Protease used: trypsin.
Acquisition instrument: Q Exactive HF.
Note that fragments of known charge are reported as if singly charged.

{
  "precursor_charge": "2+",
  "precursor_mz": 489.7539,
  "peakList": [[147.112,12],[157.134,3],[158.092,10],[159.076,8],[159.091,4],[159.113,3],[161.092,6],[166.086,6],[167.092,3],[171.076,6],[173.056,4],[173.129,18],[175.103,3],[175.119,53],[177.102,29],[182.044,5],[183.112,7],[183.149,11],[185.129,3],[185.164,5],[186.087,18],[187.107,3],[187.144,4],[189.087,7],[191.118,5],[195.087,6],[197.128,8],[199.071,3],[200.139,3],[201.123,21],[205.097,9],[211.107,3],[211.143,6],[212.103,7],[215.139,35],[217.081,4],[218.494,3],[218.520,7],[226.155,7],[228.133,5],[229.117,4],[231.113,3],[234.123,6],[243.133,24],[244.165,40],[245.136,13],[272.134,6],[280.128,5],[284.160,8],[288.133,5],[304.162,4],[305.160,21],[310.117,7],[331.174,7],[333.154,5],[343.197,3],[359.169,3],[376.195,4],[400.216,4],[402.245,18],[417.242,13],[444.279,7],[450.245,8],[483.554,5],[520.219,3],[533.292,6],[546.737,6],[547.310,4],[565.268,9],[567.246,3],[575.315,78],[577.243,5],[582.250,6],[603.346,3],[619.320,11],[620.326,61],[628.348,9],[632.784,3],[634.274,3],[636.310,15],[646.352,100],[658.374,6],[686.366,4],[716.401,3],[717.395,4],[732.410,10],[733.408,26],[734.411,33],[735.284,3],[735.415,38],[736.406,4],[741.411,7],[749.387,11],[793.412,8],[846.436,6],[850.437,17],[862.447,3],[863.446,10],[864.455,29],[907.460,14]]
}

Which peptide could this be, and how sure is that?
AGGFASALER
Certainty: 0.99

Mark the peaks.
175.119 y1, 304.162 y2, 417.242 y3, 575.315 y5, 646.352 y6, 793.412 y7, 850.437 y8, 907.460 y9, 186.087 b3, 333.154 b4, 400.216 y3-NH3, 628.348 y6-H2O, 158.092 a3, 305.160 a4, 343.197 internal ASAL

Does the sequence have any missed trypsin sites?
There are none.

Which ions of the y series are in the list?
y1, y2, y3, y5, y6, y7, y8 and y9.

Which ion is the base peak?
That's y6 at m/z 646.352, in other words the last 6 residues (ASALER), charge 1+.

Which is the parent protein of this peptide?
Small ribosomal subunit protein bS1m (MRPS28, Q9Y2Q9), residues 49 to 58.